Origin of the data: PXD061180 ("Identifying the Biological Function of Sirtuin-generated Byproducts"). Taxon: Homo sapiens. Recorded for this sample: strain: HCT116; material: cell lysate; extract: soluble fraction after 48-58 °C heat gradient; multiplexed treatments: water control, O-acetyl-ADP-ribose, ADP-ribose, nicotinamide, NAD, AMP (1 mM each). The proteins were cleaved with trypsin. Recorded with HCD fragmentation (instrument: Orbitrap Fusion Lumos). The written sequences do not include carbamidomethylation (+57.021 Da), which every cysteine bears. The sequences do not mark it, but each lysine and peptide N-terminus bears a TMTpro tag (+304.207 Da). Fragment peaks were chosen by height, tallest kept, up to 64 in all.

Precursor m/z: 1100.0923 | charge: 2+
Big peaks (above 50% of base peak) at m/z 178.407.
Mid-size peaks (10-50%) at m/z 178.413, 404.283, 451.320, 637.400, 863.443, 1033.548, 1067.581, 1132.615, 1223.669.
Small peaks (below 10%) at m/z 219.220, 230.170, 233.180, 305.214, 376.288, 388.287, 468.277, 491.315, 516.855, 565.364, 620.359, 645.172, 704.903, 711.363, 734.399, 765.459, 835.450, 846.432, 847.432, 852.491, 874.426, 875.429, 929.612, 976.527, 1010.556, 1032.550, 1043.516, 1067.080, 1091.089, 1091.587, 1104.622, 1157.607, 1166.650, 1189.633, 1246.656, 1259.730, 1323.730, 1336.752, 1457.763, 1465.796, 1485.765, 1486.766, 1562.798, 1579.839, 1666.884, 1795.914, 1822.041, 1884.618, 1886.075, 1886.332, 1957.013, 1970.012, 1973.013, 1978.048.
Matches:
#1 VSENELGVGGTSQWK, 90%
Precursor error: -5.8 ppm
Cleavages seen: 14 of 14
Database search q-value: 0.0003
Protein's organism: Homo sapiens
Neutral mass: 2198.170 Da
Termini: one end was not made by the enzyme
Residues whose order the peaks leave open: none
Interpreted peaks: y1 451.320; y2 637.400; y3 765.459; y4 852.491; y6 1010.556; y7 1067.581; y8 1166.650; y9 1223.669; y10 1336.752; y11 1465.796; y12 1579.839; y14 1795.914; b1 404.283; b2 491.315; b3 620.359; b4 734.399; b5 863.443; b6 976.527; b7 1033.548; b8 1132.615; b9 1189.633; b10 1246.656; b13 1562.798; a1 376.288; a5 835.450; a8 1104.622; prec-H2O^2+ 1091.089; prec-NH3^2+ 1091.587; intact tag 305.214